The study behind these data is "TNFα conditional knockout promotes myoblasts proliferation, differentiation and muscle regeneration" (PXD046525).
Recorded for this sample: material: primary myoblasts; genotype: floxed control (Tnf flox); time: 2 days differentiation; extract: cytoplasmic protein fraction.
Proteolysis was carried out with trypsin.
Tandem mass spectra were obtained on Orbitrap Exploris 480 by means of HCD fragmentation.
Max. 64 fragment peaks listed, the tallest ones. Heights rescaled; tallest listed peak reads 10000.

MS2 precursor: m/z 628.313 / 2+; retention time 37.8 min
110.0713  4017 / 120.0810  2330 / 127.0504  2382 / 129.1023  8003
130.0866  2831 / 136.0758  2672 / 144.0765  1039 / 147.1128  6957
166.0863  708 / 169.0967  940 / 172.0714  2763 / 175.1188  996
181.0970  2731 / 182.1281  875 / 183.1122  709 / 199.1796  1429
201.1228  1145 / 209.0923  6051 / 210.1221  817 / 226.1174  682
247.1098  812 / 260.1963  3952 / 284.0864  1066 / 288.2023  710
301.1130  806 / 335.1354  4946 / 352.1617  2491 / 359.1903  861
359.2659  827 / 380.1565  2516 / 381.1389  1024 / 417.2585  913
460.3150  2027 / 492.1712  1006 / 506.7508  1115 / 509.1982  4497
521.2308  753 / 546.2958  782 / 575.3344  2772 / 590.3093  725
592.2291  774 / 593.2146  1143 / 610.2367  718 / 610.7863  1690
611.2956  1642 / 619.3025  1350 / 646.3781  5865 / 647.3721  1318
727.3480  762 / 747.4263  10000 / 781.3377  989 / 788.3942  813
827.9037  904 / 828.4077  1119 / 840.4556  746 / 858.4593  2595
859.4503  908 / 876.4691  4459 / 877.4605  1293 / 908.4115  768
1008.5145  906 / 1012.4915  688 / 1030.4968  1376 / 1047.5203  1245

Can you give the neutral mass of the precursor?
First m/z − 1.00728, then × 2: 1254.611 Da.

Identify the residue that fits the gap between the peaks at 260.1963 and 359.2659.
The gap amounts to 99.0696; the matching residue is valine (V) at residue mass 99.0684.

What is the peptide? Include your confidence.
(pyro)-QPGNETADTVLK
Conf.: 99%
Competing matches: n/a

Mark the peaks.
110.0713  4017 [n/a] / 120.0810  2330 [n/a] / 127.0504  2382 [n/a] / 129.1023  8003 [y1-H2O]
130.0866  2831 [y1-NH3] / 136.0758  2672 [n/a] / 144.0765  1039 [internal GN-CO] / 147.1128  6957 [y1]
166.0863  708 [n/a] / 169.0967  940 [n/a] / 172.0714  2763 [internal GN] / 175.1188  996 [n/a]
181.0970  2731 [a2] / 182.1281  875 [n/a] / 183.1122  709 [internal TV-H2O] / 199.1796  1429 [n/a]
201.1228  1145 [internal TV] / 209.0923  6051 [b2] / 210.1221  817 [n/a] / 226.1174  682 [n/a]
247.1098  812 [n/a] / 260.1963  3952 [y2] / 284.0864  1066 [n/a] / 288.2023  710 [n/a]
301.1130  806 [internal GNE] / 335.1354  4946 [n/a] / 352.1617  2491 [a4] / 359.1903  861 [n/a]
359.2659  827 [y3] / 380.1565  2516 [b4] / 381.1389  1024 [n/a] / 417.2585  913 [n/a]
460.3150  2027 [y4] / 492.1712  1006 [b5-NH3] / 506.7508  1115 [n/a] / 509.1982  4497 [b5]
521.2308  753 [n/a] / 546.2958  782 [n/a] / 575.3344  2772 [y5] / 590.3093  725 [n/a]
592.2291  774 [b6-H2O] / 593.2146  1143 [b6-NH3] / 610.2367  718 [n/a] / 610.7863  1690 [n/a]
611.2956  1642 [n/a] / 619.3025  1350 [precursor-H2O++] / 646.3781  5865 [y6] / 647.3721  1318 [n/a]
727.3480  762 [n/a] / 747.4263  10000 [y7] / 781.3377  989 [n/a] / 788.3942  813 [n/a]
827.9037  904 [n/a] / 828.4077  1119 [n/a] / 840.4556  746 [n/a] / 858.4593  2595 [y8-H2O]
859.4503  908 [y8-NH3] / 876.4691  4459 [y8] / 877.4605  1293 [n/a] / 908.4115  768 [n/a]
1008.5145  906 [n/a] / 1012.4915  688 [n/a] / 1030.4968  1376 [y10-NH3] / 1047.5203  1245 [y10]

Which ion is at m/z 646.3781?
The ion y6 accounts for m/z 646.3781: the last 6 residues (ADTVLK), charge 1+.

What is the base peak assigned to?
m/z 747.4263 is identified as y7, representing the last 7 residues (TADTVLK), charge 1+.

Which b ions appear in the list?
b2, b4 and b5.